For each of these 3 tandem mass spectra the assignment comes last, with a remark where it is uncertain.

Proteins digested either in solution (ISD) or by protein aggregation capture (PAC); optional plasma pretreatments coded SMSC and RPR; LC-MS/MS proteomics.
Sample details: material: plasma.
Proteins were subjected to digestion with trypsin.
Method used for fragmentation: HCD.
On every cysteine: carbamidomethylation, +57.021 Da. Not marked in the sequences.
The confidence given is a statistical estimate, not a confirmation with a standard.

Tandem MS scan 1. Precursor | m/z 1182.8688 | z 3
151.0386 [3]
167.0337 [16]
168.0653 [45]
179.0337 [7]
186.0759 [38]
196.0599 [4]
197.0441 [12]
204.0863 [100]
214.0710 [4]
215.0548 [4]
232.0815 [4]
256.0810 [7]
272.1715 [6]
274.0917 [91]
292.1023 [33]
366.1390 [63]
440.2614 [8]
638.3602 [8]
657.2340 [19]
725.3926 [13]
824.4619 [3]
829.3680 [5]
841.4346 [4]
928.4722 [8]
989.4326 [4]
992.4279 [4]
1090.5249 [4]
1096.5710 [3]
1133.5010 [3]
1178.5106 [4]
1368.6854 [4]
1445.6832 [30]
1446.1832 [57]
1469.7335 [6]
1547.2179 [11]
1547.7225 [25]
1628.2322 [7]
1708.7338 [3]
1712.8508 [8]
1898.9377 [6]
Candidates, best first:
1. NLM[+15.9949]AMAQETGDNLY[+79.9663]WGSVTGSQSNAVSPTPAPR	40%
2. NLMAM[+15.9949]AQETGDNLY[+79.9663]WGSVTGSQSNAVSPTPAPR	40%
3. NLM[+15.9949]AMAQET[+79.9663]GDNLYWGSVTGSQSNAVSPTPAPR	5%
Precursor neutral mass: 3545.585 Da
Fragment ions (best match): 272.17 (y2), 440.26 (y4), 638.36 (y6), 725.39 (y7), 824.46 (y8), 1096.57 (y11), 1368.69 (y14), 1469.73 (y15), 1712.85 (y18), 1898.94 (y19)

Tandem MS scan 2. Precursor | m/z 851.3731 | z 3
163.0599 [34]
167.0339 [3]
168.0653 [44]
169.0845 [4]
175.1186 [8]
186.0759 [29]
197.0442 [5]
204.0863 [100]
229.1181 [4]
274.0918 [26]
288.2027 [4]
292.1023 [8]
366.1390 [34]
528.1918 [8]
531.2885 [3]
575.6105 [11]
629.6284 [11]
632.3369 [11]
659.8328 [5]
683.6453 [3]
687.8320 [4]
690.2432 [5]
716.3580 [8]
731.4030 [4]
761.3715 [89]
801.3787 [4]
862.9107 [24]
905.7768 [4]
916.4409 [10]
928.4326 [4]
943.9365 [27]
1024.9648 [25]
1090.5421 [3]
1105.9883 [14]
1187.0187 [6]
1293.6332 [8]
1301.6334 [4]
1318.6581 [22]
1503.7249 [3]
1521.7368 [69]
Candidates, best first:
1. DKIY[+79.9663]M[+15.9949]Y[+79.9663]GGKIDSTGNVTNELR at M+2	85%
Molecular formula: C102H166N28O42P2S | Backbone bonds with an ion: 7 of 20 | Precursor neutral mass: 2551.097 Da (M+2 peak)
Fragment ions: 175.12 (y1), 288.20 (y2), 531.29 (y4), 632.34 (y5), 659.83 (y12++), 731.40 (y6), 1090.54 (y10), 1301.63 (y12-NH3), 1318.66 (y12)

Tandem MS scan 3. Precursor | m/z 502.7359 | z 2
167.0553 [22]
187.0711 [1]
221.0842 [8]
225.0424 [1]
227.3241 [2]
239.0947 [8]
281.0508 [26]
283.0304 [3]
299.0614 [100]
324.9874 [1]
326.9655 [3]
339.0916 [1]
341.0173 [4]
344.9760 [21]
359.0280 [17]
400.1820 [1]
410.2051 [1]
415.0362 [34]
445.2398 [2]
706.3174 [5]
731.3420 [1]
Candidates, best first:
1. VDNALQSGNS	60%
Precursor neutral mass: 1003.457 Da
Fragment ions: 400.18 (b4)